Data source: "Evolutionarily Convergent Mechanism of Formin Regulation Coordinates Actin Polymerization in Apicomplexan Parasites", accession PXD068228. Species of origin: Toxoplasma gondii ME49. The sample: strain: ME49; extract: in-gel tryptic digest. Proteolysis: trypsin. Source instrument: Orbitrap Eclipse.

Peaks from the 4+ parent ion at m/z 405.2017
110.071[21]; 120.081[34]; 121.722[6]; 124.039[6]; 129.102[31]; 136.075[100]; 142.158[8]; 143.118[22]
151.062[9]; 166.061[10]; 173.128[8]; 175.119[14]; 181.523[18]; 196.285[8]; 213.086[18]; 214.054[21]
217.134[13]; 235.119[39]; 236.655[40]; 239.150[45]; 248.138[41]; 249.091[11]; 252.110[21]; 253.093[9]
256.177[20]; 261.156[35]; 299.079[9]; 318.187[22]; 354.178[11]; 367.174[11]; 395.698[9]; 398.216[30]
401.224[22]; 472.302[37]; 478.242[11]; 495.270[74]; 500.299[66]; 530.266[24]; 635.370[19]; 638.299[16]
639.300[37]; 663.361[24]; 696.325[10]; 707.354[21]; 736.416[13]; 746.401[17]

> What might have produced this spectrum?
VRPFYTM[Oxidation]PDPHNK (99%)

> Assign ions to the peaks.
110.071  H immonium
120.081  b2-NH3++
129.102  y1-H2O
136.075  Y immonium
213.086  internal PD
235.119  internal PH
239.150  b2-NH3
248.138  y4++
249.091  internal TM[Oxidation]
252.110  internal HN
256.177  b2
261.156  y2
354.178  y6++
398.216  y3
472.302  a4
478.242  y4-NH3
495.270  y4
500.299  b4
635.370  a5
663.361  b5
707.354  y6
746.401  b6-H2O

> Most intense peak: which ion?
m/z 136.075 is assigned as Y immonium, that is, the immonium ion of tyrosine.